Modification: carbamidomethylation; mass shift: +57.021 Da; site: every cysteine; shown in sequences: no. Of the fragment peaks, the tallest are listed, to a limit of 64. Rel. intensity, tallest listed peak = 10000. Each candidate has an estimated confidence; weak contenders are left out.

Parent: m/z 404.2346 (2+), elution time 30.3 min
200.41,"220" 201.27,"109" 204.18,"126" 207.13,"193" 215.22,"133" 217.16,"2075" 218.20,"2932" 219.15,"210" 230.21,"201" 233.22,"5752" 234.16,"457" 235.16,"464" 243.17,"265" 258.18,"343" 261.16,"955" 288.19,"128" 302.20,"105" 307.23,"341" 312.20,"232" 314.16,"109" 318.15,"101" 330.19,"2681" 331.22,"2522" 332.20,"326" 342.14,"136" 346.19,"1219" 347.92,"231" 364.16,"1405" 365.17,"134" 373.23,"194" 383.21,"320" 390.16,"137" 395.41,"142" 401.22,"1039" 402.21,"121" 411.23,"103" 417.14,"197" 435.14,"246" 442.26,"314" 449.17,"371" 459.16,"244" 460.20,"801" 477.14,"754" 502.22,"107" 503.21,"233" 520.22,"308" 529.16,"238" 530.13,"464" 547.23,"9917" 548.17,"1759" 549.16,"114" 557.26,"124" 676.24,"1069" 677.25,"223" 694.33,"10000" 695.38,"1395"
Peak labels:
218.20	y2
233.22	a2
243.17	b2-H2O
261.16	b2
330.19	b3-H2O
331.22	y3
442.26	y4-H2O
449.17	a4
459.16	b4-H2O
460.20	y4
477.14	b4
547.23	y5
548.17	y5 M+1
676.24	y6-H2O
694.33	y6
695.38	y6 M+1
Interpretation: IFSELAK 0.99
Modified residues: none | Precursor mass error: +1.0 ppm | Bond coverage: 5 of 6 | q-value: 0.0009 | Protein match: Uroporphyrinogen decarboxylase (hemE, P32395) | Location: 230-236

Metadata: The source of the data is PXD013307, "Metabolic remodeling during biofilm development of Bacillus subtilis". Origin (species): Bacillus subtilis subsp. subtilis NCIB 3610 = ATCC 6051 = DSM 10. Sample conditions: strain: NCIB 3610; material: pellicle biofilm cells; time: 32 h. The proteins were cleaved with trypsin. The fragmentation method was HCD. Fragment tolerance: 0.5 m/z.